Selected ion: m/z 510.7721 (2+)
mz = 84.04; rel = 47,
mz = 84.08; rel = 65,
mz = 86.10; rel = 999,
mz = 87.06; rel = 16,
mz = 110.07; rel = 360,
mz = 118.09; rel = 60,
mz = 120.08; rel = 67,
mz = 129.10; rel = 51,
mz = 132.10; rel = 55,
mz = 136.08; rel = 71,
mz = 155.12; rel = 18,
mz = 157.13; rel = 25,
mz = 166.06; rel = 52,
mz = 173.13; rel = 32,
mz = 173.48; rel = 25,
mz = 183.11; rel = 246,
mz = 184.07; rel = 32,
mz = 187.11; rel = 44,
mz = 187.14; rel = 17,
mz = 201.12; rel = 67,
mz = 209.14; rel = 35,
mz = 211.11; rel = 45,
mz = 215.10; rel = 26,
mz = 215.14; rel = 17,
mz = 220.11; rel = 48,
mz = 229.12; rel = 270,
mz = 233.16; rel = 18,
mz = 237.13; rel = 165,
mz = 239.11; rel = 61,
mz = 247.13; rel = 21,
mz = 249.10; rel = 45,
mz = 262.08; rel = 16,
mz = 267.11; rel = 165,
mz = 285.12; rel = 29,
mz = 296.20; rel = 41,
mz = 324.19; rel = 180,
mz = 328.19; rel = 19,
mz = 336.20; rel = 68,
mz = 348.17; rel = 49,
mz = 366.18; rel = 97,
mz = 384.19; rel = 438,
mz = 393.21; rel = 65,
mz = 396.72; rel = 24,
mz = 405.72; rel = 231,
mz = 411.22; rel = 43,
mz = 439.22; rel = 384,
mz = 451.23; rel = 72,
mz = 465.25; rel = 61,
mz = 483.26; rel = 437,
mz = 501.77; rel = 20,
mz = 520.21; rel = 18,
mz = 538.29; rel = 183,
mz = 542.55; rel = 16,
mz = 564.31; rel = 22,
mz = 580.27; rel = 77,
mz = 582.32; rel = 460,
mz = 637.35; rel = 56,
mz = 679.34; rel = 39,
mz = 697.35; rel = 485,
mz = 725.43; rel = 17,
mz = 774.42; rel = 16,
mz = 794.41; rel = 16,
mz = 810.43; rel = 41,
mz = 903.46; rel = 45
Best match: [-17.0265]-QVLDVVHEV
Confidence: 0.99
Mods: cyclisation to pyroglutamate on the N-terminus
Precursor mass error: +0.9 ppm
Share of listed intensity explained: 86%
Backbone bonds with an ion: 7 of 8
Source protein: Kalirin (KALRN, O60229)
Organism: Homo sapiens
Peak labels:
118.09 y1
247.13 y2
384.19 y3
483.26 y4
582.32 y5
697.35 y6
810.43 y7
405.72 y7^2
211.11 b2
324.19 b3
439.22 b4
538.29 b5
637.35 b6
774.42 b7
903.46 b8
229.12 y2-H2O
366.18 y3-H2O
465.25 y4-H2O
564.31 y5-H2O
679.34 y6-H2O
396.72 y7-H2O^2
84.04 a1
183.11 a2
296.20 a3
411.22 a4
501.77 parent-H2O^2
187.11 int. DV-CO
209.14 int. VH-CO
215.10 int. DV
237.13 int. VH
239.11 int. HE-CO
249.10 int. HE-H2O
267.11 int. HE
328.19 int. VLD
336.20 int. VVH
451.23 int. DVVH
86.10 immonium L/I
110.07 immonium H

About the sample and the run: The specimen is from Homo sapiens. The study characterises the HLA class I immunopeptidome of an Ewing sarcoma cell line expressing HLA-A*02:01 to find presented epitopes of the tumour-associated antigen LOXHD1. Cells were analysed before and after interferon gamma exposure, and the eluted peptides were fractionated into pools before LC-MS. Experimental condition: run type: fraction series; strain: SK-N-MC expressing HLA-A*02:01; material: cells; health: Ewing sarcoma; treatment: interferon gamma; dose: 100 IU/mL; time: 24 h; extract: HLA class I peptides (bb7.2 immunoprecipitation); fraction: 9. No protease digestion was performed before the peptides were measured. Recorded with HCD fragmentation (instrument: Orbitrap Fusion).